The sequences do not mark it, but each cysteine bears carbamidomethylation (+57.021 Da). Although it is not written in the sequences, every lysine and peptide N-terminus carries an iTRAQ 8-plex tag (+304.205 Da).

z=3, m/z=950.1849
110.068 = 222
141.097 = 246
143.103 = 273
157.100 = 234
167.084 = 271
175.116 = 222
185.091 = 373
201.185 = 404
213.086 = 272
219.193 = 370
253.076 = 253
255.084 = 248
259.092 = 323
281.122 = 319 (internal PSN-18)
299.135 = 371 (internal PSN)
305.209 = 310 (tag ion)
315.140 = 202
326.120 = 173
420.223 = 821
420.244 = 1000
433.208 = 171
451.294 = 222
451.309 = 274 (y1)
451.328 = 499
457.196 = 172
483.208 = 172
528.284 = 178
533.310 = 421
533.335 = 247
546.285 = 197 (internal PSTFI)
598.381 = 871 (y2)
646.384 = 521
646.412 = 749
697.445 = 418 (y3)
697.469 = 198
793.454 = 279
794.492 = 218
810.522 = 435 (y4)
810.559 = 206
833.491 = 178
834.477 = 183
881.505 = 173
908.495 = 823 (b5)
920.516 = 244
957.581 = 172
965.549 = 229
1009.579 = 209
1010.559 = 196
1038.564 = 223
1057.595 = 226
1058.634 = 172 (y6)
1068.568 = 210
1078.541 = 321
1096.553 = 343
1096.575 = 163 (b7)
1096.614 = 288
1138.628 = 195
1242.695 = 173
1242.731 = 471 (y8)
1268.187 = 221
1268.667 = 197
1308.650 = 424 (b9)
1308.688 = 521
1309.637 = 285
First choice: DILFDTSPDPSNPSTFIVFK [90%]
Modifications: only the fixed ones; Chemical formula: C118[13C]14H202N28[15N]2O39; Monoisotopic mass: 2847.5156 Da; Explained intensity: 26%; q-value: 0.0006

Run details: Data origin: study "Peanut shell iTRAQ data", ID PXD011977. The sample was obtained from Arachis hypogaea. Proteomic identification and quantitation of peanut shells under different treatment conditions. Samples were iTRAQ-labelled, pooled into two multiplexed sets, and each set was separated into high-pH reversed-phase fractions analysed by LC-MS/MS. Conditions of this sample: run type: fraction series; material: shell; extract: high-pH reversed-phase peptide fraction; itraq channels: mixed treatment conditions. Digestion of the proteins employed trypsin. The data come from TripleTOF 5600.